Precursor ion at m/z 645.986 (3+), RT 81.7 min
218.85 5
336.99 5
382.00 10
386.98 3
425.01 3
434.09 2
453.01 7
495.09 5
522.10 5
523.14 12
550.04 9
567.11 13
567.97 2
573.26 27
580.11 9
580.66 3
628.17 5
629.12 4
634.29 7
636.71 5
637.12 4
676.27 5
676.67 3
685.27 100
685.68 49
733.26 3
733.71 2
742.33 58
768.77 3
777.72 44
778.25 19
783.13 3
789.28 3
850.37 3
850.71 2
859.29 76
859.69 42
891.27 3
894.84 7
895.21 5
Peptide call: FAYANPLNPFSHTPFGR (0.99)
Elemental formula: C92H126N24O23
Calculated monoisotopic mass: 1934.9428 Da
Matched intensity: 68%
Backbone bonds with an ion: 8 of 16
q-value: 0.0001
Assignments:
ion	m/z
y12(2+)	685.27
y15(2+)	859.29
y13(2+)	742.33
y14(2+)	777.72
y15(3+)	573.26
b5	567.11
y9(2+)	523.14
b3	382.00
y10(2+)	580.11
b5-NH3	550.04
y16(2+)	894.84
b4	453.01
b2	218.85
y11(2+)	636.71
y13-H2O(2+)	733.26
y14-H2O(2+)	768.77
b8	891.27
b5 M+1	567.97

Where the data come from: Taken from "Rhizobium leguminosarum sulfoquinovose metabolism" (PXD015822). organism=Rhizobium cf. leguminosarum. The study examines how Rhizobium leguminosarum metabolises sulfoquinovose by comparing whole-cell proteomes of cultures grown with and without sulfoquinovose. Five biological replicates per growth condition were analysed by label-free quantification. Conditions of this sample: material: whole cell lysate; treatment: sulfoquinovose. Proteins were proteolysed with trypsin. Instrument: LTQ Orbitrap Elite (fragmentation by CID). Low-resolution MS/MS; allow 0.5 m/z on fragment masses.